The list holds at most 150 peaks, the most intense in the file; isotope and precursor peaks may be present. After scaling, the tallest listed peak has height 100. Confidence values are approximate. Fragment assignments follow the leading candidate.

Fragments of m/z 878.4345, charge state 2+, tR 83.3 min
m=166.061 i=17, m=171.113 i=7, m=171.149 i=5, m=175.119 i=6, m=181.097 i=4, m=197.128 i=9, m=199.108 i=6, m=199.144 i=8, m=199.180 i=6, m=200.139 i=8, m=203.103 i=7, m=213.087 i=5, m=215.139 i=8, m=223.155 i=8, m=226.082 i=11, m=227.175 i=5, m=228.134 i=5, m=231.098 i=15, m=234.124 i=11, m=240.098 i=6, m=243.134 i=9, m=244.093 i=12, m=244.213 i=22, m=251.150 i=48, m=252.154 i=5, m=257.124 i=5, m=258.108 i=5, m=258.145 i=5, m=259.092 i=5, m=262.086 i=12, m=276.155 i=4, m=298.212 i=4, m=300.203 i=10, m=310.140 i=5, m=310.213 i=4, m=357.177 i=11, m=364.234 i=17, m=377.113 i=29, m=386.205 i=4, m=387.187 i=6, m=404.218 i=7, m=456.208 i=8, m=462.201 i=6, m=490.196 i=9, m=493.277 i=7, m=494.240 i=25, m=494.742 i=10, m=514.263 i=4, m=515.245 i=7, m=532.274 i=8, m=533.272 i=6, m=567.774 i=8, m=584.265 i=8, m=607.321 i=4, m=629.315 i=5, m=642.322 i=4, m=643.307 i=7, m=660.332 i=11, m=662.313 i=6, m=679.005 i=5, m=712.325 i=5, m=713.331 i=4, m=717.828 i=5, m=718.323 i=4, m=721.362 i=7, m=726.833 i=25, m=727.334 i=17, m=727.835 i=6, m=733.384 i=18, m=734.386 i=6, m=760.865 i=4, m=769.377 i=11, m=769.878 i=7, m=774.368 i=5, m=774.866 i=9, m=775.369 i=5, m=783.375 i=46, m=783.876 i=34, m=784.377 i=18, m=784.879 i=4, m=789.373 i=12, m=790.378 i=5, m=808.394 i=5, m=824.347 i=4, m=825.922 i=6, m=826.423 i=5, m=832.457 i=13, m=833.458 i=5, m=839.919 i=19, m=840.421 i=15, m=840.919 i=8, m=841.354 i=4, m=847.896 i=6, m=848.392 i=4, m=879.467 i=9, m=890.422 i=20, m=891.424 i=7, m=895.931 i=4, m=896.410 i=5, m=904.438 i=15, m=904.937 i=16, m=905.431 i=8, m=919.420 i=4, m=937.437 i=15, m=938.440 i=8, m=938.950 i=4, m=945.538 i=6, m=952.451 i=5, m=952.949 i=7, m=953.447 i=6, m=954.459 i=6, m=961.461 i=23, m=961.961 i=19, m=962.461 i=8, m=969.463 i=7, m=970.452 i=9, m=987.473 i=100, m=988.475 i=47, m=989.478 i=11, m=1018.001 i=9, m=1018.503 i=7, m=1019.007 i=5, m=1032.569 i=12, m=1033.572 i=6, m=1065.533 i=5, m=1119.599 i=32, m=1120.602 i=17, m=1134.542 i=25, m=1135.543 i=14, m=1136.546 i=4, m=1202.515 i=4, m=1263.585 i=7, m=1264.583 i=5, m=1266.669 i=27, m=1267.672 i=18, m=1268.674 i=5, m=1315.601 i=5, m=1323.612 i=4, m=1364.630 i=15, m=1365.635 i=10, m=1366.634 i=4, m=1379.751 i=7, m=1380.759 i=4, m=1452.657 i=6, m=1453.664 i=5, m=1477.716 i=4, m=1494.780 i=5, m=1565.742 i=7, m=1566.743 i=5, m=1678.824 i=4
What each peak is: 175.119: y1; 262.086: b2; 377.113: b3; 462.201: a4; 490.196: b4; 733.384: y6; 734.386: y6 isotope; 832.457: y7; 833.458: y7 isotope; 945.538: y8; 1032.569: y9; 1033.572: y9 isotope; 1119.599: y10; 1120.602: y10 isotope; 1266.669: y11; 1267.672: y11 isotope; 1268.674: y11 2nd isotope; 1379.751: y12; 1380.759: y12 isotope; 1494.780: y13
Sequence: M(ox)NDLFSSLVSLETQR (confidence 99%)
Error: +2.0 ppm | Backbone bonds with an ion: 9 of 14 | Observed mass: 1754.854 Da | Residues the ladder does not order: M1-N2, S10-Q14
Looks chimeric with: IHIENNSEKEEELIENLLTEFPTEQQQEK (4+), giving 251.150: b2; 276.155: y2; 364.234: b3; 493.277: b4; 532.274: y4; 607.321: b5; 660.332: y5; 721.362: b6; 789.373: y6; 808.394: b7; 890.422: y7; 937.437: b8; 987.473: y8; 1065.533: b9; 1134.542: y9; 1263.585: y10; 1323.612: b11; 1364.630: y11; 1452.657: b12; 1477.716: y12; 1565.742: b13; 1678.824: b14

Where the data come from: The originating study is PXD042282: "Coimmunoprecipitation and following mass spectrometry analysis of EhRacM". Sample organism: Entamoeba histolytica HM-1:IMSS. Conditions of this sample: strain: HM-1:IMSS; material: trophozoites; genotype: empty vector (pEhEx-HA mock); treatment: DSP crosslinking; medium: BIS medium; extract: anti-HA co-immunoprecipitation eluate. The proteins had been digested by trypsin. Spectra were acquired on Orbitrap Fusion Lumos.